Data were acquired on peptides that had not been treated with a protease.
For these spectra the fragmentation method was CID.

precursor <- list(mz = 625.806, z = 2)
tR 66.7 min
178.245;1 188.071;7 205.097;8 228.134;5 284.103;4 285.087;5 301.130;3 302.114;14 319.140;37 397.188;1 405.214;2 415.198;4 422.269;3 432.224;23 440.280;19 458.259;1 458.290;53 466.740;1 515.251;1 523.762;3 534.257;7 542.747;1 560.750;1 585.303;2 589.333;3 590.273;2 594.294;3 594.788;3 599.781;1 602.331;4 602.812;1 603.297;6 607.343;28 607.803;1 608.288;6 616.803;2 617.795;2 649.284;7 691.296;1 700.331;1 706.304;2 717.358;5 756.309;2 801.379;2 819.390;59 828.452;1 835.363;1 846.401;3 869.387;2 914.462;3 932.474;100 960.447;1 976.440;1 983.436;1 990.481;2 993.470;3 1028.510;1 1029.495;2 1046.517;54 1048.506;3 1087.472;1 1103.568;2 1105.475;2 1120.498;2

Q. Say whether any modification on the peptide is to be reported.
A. The answer is no.

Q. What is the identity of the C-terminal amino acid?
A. Tryptophan (W)

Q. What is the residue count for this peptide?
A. It has 10 residues.

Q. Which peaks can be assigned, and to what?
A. [(932.474, "b8"), (819.390, "b7"), (1046.517, "b9"), (319.140, "y2"), (432.224, "y3"), (302.114, "y2-NH3"), (205.097, "y1"), (649.284, "b5"), (534.257, "b4"), (228.134, "internal IN"), (717.358, "y6"), (602.331, "y5"), (415.198, "y3-NH3"), (523.762, "b9++"), (846.401, "y7"), (301.130, "y2-H2O"), (914.462, "b8-H2O"), (993.470, "y8"), (405.214, "b3"), (801.379, "b7-H2O"), (585.303, "y5-NH3"), (1029.495, "b9-NH3"), (616.803, "precursor-H2O++"), (706.304, "b6"), (700.331, "y6-NH3"), (976.440, "y8-NH3"), (1028.510, "b9-H2O"), (515.251, "b9-NH3++"), (466.740, "b8++")]

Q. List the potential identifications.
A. KEFEDGIINW
Probability correct: 99%

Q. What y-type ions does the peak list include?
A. y1, y2, y3, y5, y6, y7 and y8.

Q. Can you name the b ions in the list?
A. b3, b4, b5, b6, b7, b8 and b9.

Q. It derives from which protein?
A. Bcl-2-related protein A1 (BCL2A1, Q16548), residues 77 to 86.